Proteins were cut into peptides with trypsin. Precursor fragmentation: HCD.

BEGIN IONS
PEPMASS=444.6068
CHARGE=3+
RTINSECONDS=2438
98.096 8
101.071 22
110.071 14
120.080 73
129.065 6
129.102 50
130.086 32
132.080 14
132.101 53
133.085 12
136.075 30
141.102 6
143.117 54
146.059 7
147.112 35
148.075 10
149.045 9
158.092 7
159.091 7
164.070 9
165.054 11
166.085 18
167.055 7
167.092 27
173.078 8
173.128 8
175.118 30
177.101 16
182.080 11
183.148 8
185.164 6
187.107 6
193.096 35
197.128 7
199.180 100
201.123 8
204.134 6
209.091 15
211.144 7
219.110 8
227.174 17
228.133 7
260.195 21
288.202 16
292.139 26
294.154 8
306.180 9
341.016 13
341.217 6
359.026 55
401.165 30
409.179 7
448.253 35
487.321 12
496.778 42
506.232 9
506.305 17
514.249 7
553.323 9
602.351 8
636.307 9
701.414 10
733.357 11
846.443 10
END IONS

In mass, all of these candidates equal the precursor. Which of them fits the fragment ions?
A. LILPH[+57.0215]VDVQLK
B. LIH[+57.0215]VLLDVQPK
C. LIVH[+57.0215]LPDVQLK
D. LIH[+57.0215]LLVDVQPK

A, which is LILPH[+57.0215]VDVQLK. A count of matched b and y ions gives 9 for A, 3 for B, 6 for C and 3 for D.

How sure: high
Interpreted peaks:
199.180 a2
129.102 y1-H2O
496.778 y8²⁺
147.112 y1
448.253 y7²⁺
130.086 y1-NH3
101.071 imm Q
260.195 y2
227.174 b2
110.071 imm H
487.321 y4
733.357 internal-PH[+57.0215]VDVQ
701.414 y6
506.232 internal-PH[+57.0215]VD
553.323 y9²⁺
602.351 y5
409.179 internal-H[+57.0215]VD
341.217 internal-VQL